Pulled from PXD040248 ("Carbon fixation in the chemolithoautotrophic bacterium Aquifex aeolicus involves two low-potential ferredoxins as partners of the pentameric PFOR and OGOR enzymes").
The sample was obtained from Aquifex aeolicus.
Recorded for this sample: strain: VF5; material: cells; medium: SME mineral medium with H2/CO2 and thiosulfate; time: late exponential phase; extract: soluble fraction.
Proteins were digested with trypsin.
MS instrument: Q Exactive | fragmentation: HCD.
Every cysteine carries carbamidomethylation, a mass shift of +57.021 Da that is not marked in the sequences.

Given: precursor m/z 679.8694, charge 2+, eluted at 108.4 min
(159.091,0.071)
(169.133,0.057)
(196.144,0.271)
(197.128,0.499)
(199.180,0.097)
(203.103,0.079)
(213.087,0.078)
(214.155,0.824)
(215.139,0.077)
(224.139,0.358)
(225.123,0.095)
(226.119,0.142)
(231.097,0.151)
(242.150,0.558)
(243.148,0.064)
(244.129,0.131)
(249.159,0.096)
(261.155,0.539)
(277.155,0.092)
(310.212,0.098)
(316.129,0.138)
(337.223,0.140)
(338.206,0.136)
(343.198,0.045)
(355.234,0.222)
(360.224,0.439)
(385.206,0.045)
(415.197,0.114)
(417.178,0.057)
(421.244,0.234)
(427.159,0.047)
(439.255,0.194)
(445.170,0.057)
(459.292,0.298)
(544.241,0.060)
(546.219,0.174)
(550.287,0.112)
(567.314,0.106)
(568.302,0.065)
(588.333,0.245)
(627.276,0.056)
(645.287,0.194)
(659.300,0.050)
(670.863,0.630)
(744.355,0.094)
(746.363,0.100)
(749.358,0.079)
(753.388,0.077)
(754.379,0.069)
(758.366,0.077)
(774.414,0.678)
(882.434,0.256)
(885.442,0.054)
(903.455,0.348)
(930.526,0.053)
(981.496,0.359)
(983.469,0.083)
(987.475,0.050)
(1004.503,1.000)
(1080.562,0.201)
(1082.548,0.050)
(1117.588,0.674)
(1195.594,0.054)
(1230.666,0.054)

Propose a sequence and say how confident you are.
* QLITEWEVVNK (0.99)

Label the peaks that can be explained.
159.091,imm W
197.128,int IT-H2O
203.103,int TE-CO
213.087,int TE-H2O
214.155,a2
215.139,int IT
224.139,b2-H2O
225.123,b2-NH3
231.097,int TE
242.150,b2
244.129,y2-NH3
261.155,y2
316.129,int EW
337.223,b3-H2O
338.206,b3-NH3
343.198,y3-NH3
355.234,b3
360.224,y3
415.197,int WEV
417.178,int TEW
427.159,int EWE-H2O
439.255,b4-NH3
445.170,int EWE
459.292,y4
544.241,int EWEV
546.219,int TEWE
550.287,y9-H2O++
567.314,b5-H2O
568.302,b5-NH3
588.333,y5
670.863,prec-H2O++
753.388,b6-H2O
754.379,b6-NH3
774.414,y6
882.434,b7-H2O
885.442,y7-H2O
903.455,y7
981.496,b8-H2O
987.475,y8-NH3
1004.503,y8
1080.562,b9-H2O
1117.588,y9
1195.594,b10-NH3
1230.666,y10

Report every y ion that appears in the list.
y2, y3, y4, y5, y6, y7, y8, y9 and y10.